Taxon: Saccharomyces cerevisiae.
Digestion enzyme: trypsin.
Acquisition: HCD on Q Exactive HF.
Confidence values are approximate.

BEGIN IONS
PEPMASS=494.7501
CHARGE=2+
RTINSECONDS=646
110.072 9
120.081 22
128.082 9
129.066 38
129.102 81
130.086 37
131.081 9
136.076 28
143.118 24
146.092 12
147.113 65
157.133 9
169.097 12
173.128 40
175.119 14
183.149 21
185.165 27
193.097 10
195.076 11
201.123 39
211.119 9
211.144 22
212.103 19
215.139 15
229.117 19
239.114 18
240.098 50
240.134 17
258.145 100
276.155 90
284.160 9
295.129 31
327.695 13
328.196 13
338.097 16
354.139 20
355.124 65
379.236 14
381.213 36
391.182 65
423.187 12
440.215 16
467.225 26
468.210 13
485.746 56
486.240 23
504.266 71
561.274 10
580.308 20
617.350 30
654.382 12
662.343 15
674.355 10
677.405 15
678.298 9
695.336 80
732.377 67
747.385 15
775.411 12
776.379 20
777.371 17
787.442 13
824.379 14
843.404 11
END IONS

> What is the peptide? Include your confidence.
  QQDLLDEK	99%

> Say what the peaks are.
* 129.102 = y1-H2O
* 130.086 = y1-NH3
* 147.113 = y1
* 201.123 = internal DL-CO
* 229.117 = internal DL
* 239.114 = b2-H2O
* 240.098 = b2-NH3
* 258.145 = y2-H2O
* 276.155 = y2
* 354.139 = b3-H2O
* 355.124 = b3-NH3
* 391.182 = y3
* 467.225 = b4-H2O
* 468.210 = b4-NH3
* 485.746 = precursor-H2O++
* 486.240 = precursor-NH3++
* 504.266 = y4
* 580.308 = b5-H2O
* 617.350 = y5
* 695.336 = b6-H2O
* 732.377 = y6
* 824.379 = b7-H2O
* 843.404 = y7-NH3